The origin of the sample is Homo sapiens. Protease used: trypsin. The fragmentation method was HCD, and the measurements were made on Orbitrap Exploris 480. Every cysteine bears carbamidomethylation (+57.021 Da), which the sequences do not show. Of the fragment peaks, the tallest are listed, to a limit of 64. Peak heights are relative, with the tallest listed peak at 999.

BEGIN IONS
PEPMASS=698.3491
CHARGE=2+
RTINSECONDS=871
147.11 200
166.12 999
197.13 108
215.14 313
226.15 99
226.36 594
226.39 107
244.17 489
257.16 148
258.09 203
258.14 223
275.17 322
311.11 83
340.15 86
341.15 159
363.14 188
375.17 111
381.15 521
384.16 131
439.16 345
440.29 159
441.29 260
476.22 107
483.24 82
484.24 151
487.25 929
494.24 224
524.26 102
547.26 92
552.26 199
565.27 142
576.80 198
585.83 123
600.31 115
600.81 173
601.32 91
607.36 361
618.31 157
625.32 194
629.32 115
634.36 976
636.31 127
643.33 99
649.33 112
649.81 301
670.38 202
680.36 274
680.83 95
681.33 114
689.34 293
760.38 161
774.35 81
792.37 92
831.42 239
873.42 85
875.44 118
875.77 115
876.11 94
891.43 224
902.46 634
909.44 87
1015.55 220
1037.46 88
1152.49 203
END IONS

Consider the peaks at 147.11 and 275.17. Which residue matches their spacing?
Delta = 128.06; match: glutamine (Q) (residue mass 128.06).

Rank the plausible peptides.
ENHLAASSVPDQK, probability 0.99

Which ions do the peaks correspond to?
147.11: y1, 275.17: y2, 487.25: y4, 760.38: y7, 831.42: y8, 902.46: y9, 1015.55: y10, 576.80: y11++, 381.15: b3, 494.24: b4, 565.27: b5, 636.31: b6, 909.44: b9, 257.16: y2-H2O, 258.14: y2-NH3, 363.14: b3-H2O, 476.22: b4-H2O, 547.26: b5-H2O, 792.37: b8-H2O, 891.43: b9-H2O, 552.26: b11-H2O++, 689.34: precursor-H2O++, 341.15: int. PDQ

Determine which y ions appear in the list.
y1, y2, y4, y7, y8, y9, y10 and y11.

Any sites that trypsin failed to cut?
Missed sites: 0.

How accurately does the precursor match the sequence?
The error is +3.3 ppm, given a calculated m/z of 698.3468.

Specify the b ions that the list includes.
b3, b4, b5, b6 and b9.